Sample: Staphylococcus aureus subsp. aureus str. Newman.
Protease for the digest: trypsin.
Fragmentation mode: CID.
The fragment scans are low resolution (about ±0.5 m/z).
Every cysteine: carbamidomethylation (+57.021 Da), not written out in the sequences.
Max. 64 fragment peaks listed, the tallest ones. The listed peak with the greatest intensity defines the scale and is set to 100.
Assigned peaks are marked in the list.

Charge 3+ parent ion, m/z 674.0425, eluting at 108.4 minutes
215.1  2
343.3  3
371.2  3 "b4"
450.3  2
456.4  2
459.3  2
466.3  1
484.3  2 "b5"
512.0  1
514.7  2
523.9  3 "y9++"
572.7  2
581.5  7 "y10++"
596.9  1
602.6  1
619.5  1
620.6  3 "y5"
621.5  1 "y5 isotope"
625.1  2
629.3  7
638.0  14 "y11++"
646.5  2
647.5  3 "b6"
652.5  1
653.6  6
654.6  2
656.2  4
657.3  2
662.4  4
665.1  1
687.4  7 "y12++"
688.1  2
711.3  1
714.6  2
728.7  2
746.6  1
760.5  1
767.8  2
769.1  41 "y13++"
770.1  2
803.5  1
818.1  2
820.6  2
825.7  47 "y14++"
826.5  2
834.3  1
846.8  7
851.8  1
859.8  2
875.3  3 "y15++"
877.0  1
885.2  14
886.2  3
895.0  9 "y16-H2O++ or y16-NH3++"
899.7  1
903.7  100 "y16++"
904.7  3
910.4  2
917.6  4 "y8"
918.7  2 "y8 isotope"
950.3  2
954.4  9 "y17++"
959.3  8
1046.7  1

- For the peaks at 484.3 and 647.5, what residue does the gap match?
  Difference 163.2, in line with tyrosine (Y) (residue mass 163.1).

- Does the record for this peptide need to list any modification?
  Yes. Present: a heavy SILAC label on R18.

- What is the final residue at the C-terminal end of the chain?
  Arginine, i.e. R.

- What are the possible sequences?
  LTGVLYVLDEPSIGLHQR[+10.0083], 99%